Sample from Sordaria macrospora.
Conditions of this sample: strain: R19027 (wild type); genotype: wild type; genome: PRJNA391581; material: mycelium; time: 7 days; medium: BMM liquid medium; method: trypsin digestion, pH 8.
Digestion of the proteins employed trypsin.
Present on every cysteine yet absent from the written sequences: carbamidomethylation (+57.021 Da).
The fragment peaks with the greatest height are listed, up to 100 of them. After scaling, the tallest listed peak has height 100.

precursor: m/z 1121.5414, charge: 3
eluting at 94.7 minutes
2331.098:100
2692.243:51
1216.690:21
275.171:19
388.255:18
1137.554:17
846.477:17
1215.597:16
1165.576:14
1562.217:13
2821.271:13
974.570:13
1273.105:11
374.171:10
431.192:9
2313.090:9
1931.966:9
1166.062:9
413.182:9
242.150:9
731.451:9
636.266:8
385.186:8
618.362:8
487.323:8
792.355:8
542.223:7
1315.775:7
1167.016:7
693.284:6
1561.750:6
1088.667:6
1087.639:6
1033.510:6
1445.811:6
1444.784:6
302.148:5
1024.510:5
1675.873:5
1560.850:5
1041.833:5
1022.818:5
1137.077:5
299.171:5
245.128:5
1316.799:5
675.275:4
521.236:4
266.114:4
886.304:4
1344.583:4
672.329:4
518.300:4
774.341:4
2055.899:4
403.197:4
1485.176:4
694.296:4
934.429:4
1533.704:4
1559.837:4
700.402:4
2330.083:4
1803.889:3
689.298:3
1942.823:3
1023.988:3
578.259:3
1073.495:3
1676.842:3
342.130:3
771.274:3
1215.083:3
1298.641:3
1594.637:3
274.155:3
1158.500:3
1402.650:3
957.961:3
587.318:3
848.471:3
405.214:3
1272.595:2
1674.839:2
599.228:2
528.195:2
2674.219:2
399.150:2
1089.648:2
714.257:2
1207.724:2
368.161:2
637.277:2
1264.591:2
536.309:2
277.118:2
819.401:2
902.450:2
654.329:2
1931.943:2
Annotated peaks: 242.150 = b2 | 275.171 = y3 | 299.171 = b3 | 302.148 = internal GPF | 342.130 = internal PED | 374.171 = internal PFE | 388.255 = y4 | 399.150 = internal GPED | 431.192 = internal GPFE | 487.323 = y5 | 521.236 = internal PFEF | 599.228 = internal PEDEQ | 618.362 = y6 | 636.266 = internal PFEFD | 654.329 = b6-H2O | 672.329 = b6 | 714.257 = internal PEDEQD | 731.451 = y7 | 819.401 = b7 | 846.477 = y8 | 934.429 = b8 | 957.961 = y17-NH3^2 | 974.570 = y9 | 1023.988 = y18^2 | 1033.510 = b9 | 1073.495 = b10-NH3 | 1087.639 = y10 | 1165.576 = y21^2 | 1215.083 = y22^2 | 1216.690 = y11 | 1272.595 = y23^2 | 1315.775 = y12 | 1444.784 = y13 | 1559.837 = y14 | 1560.850 = y14 isotope | 1674.839 = y15 | 1931.966 = y17 | 2313.090 = y21-NH3 | 2330.083 = y21 | 2674.219 = y24-NH3
Sequences that fit:
1. LQGPFEFDVGPEDEQDDEVELKDIMVIGAK - 99%
Modifications: none | Explained intensity: 38% | Backbone bonds with an ion: 21 of 29 | Protein's organism: Sordaria macrospora | Order not shown by the fragments: L1-Q2, P4-E6, G10-E12, E14-Q15, G28-K30